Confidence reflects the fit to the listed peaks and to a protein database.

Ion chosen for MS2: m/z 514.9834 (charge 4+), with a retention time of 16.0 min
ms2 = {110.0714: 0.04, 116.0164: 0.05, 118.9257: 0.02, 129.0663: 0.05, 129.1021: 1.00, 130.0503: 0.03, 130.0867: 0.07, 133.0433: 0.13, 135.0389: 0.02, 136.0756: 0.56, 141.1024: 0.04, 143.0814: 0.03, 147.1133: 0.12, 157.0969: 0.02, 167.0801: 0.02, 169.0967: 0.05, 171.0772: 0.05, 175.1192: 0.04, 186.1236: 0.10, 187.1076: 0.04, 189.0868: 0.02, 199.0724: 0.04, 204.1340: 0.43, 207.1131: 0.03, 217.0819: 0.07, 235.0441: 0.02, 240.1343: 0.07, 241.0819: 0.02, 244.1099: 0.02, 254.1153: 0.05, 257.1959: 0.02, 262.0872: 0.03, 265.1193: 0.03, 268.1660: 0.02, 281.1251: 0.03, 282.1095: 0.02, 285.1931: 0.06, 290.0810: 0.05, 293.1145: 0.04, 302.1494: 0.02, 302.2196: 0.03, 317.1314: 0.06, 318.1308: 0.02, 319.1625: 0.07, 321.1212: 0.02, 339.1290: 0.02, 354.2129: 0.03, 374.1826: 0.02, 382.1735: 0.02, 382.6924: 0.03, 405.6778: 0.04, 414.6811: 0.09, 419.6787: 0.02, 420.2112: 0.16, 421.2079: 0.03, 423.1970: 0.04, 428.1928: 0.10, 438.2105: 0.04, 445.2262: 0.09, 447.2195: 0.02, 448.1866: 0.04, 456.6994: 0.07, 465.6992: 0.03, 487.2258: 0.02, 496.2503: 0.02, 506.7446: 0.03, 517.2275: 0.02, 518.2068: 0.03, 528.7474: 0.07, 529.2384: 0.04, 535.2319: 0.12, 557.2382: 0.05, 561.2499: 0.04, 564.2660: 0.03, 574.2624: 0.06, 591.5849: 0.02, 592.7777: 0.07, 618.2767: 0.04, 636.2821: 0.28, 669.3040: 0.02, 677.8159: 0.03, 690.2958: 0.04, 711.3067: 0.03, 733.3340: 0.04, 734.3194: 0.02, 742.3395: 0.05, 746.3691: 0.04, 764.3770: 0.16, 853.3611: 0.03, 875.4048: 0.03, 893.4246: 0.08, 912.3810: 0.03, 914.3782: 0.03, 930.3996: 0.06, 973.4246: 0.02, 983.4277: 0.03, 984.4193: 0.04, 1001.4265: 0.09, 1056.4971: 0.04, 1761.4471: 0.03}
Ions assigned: 129.0663 = int(GA) | 129.1021 = y1-H2O | 130.0867 = y1-NH3 | 133.0433 = imm(C(cam)) | 136.0756 = imm(Y) | 143.0814 = int(T(-h2o)S-CO) | 147.1133 = y1 | 157.0969 = int(GV) | 169.0967 = b2-NH3 | 171.0772 = int(T(-h2o)S) | 186.1236 = b2 | 187.1076 = y2-NH3 | 189.0868 = int(TD-CO) | 199.0724 = int(TD-H2O) | 204.1340 = y2 | 217.0819 = int(TD) | 257.1959 = a3 | 262.0872 = int(C(cam)E-CO) | 265.1193 = int(YE-CO) | 268.1660 = b3-NH3 | 285.1931 = b3 | 290.0810 = int(C(cam)E) | 293.1145 = int(YE) | 317.1314 = int(GVC(cam)) | 318.1308 = int(TDT) | 319.1625 = y3 | 374.1826 = y7-NH3^2+ | 382.6924 = y7^2+ | 420.2112 = y4 | 421.2079 = int(YEK) | 428.1928 = b4-NH3 | 438.2105 = y8-H2O^2+ | 445.2262 = b4 | 447.2195 = y8^2+ | 456.6994 = b9-H2O^2+ | 465.6992 = b9^2+ | 517.2275 = y5-H2O | 518.2068 = y5-NH3 | 528.7474 = y9^2+ | 535.2319 = y5 | 557.2382 = b5-NH3 | 564.2660 = y10^2+ | 574.2624 = b5 | 591.5849 = y16^3+ | 592.7777 = y11^2+ | 618.2767 = y6-H2O | 636.2821 = y6 | 669.3040 = y13-NH3^2+ | 677.8159 = y13^2+ | 733.3340 = y14-H2O^2+ | 742.3395 = y14^2+ | 746.3691 = y7-H2O | 764.3770 = y7 | 875.4048 = y8-H2O | 893.4246 = y8 | 912.3810 = b9-H2O | 930.3996 = b9 | 983.4277 = b10-H2O | 984.4193 = b10-NH3 | 1001.4265 = b10 | 1056.4971 = y9
Peptide call: KGVC(cam)EET(-h2o)SGAYEKTDTDGK, low, 45% or KGVC(cam)EETS(-h2o)GAYEKTDTDGK, low, 40%
The doubt is over which residue is modified.
Protein: Protein AMBP (AMBP, P02760)
Taxon: Homo sapiens
Neutral mass: 2055.904 Da

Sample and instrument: The sample comes from Homo sapiens. Conditions of this sample: material: urine; method: Orbitrap Exploris 480, FAIMS 3 compensation voltages, 180 min gradient. The digesting enzyme was trypsin. Dissociation method: HCD.